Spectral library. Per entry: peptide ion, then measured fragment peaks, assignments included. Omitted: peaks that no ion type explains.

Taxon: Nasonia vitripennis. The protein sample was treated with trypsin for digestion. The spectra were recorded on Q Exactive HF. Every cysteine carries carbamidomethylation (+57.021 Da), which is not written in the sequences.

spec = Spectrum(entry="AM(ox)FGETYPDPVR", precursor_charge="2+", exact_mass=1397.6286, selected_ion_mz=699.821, peaks=[
    (102.055,7,"imm. E"),
    (120.081,20,"imm. F"),
    (136.076,34,"imm. Y"),
    (155.081,16,"b2-CH4SO"),
    (175.119,27,"y1"),
    (205.097,5,"int. FG"),
    (219.080,73,"b2"),
    (267.115,7,"int. M(ox)F-CO"),
    (295.112,7,"int. M(ox)F"),
    (334.139,6,"int. FGE"),
    (366.146,10,"b3"),
    (371.240,100,"y3"),
    (423.170,6,"b4"),
    (488.213,5,"b5-CH4SO"),
    (583.319,60,"y5"),
    (667.821,12,"precursor-CH4SO 2+"),
    (746.384,29,"y6"),
    (847.432,44,"y7"),
    (976.469,19,"y8"),
    (1033.495,51,"y9"),
    (1180.563,88,"y10")
])
Reliability: 99%

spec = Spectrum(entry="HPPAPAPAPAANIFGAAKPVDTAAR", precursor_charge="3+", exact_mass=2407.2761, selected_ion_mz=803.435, peaks=[
    (169.097,13,"int. PA"),
    (175.119,17,"y1"),
    (200.139,13,"int. AK"),
    (235.118,54,"b2"),
    (240.134,9,"int. APA"),
    (266.150,11,"int. PPA"),
    (314.160,13,"b3-H2O"),
    (354.175,12,"int. PAAN"),
    (418.239,34,"y4"),
    (454.243,10,"b10 2+"),
    (546.781,11,"b12 2+"),
    (571.301,9,"b6"),
    (602.328,27,"y12 2+"),
    (721.375,12,"b8-H2O"),
    (729.388,100,"y7"),
    (739.383,28,"b8"),
    (757.746,73,"y24 3+"),
    (797.429,38,"precursor-H2O 3+"),
    (835.448,11,"y17 2+"),
    (857.482,24,"y8"),
    (928.521,27,"y9"),
    (978.509,14,"b11"),
    (999.558,12,"y10"),
    (1003.545,33,"y21 2+"),
    (1039.063,9,"y22 2+"),
    (1056.578,47,"y11"),
    (1087.595,22,"y23 2+"),
    (1092.550,32,"b12"),
    (1203.646,45,"y12")
])
Reliability: 99%